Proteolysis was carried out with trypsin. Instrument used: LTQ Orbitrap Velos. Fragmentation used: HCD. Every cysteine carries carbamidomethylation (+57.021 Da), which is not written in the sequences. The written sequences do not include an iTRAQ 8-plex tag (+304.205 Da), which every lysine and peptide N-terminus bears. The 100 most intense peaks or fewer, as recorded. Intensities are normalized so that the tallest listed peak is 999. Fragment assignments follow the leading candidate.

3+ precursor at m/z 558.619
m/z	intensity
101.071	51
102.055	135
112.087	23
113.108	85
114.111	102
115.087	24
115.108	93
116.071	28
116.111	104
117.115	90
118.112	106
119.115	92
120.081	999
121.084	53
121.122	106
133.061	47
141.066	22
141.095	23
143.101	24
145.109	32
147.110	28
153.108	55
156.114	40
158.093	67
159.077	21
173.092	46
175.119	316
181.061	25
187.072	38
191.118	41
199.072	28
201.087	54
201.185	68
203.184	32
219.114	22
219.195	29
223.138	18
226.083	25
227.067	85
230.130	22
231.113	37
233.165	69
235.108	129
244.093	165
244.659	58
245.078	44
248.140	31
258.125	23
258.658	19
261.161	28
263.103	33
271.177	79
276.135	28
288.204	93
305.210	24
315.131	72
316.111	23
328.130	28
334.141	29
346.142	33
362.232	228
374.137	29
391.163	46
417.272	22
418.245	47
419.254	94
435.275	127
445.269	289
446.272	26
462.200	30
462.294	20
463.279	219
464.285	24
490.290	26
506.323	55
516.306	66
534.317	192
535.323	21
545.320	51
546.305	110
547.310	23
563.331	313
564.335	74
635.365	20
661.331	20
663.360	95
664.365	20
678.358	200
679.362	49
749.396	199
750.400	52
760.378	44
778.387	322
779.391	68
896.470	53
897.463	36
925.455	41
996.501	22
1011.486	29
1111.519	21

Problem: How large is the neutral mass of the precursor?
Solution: Result 1672.835 Da; calc: (m/z − 1.00728) × 3.

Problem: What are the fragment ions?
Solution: [(175.12, "y_1 +R"), (288.20, "y_2 +L"), (435.28, "y_3 +F"), (563.33, "y_4 +Q"), (678.36, "y_5 +D"), (749.40, "y_6 +A"), (896.47, "y_7 +F"), (1011.49, "y_8 +D"), (362.23, "b_1 +G"), (463.28, "b_2 +T"), (534.32, "b_3 +A"), (663.36, "b_4 +E"), (778.39, "b_5 +D"), (925.46, "b_6 +F"), (996.50, "b_7 +A"), (1111.52, "b_8 +D"), (158.09, "y_1-NH3"), (271.18, "y_2-NH3"), (418.25, "y_3-NH3"), (545.32, "y_4-H2O"), (546.31, "y_4-NH3"), (661.33, "y_5-NH3"), (445.27, "b_2-H2O"), (516.31, "b_3-H2O"), (760.38, "b_5-H2O"), (506.32, "a_3"), (635.37, "a_4"), (750.40, "a_5"), (897.46, "a_6"), (159.08, "AD-CO internal"), (173.09, "TA internal"), (187.07, "AD internal"), (191.12, "FA-CO internal"), (201.09, "AE internal"), (219.11, "FA internal"), (227.07, "ED-H2O internal"), (233.17, "FL-CO internal"), (235.11, "DF-CO internal"), (244.09, "DQ internal"), (245.08, "ED internal"), (248.14, "QF-CO internal"), (261.16, "FL internal"), (263.10, "DF internal"), (276.14, "QF internal"), (315.13, "ADQ internal"), (316.11, "AED internal"), (334.14, "DFA internal"), (391.16, "DQF internal"), (462.20, "FADQ internal"), (101.07, "Imm-Q"), (102.06, "Imm-E"), (112.09, "Imm-R-NH3"), (305.21, "whole tag"), (113.11, "reporter"), (114.11, "reporter"), (115.11, "reporter"), (116.11, "reporter"), (117.12, "reporter"), (118.11, "reporter"), (119.12, "reporter"), (121.12, "reporter"), (446.27, "b_2-H2O iso1"), (464.29, "b_2 iso1"), (535.32, "b_3 iso1"), (547.31, "y_4-NH3 iso1"), (564.34, "y_4 iso1"), (664.37, "b_4 iso1"), (679.36, "y_5 iso1"), (779.39, "b_5 iso1")]

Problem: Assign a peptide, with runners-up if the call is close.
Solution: GTAEDFADQFLR
Reliability: almost certain, 99%
Could also be: none

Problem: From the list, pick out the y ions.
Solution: y1, y2, y3, y4, y5, y6, y7 and y8.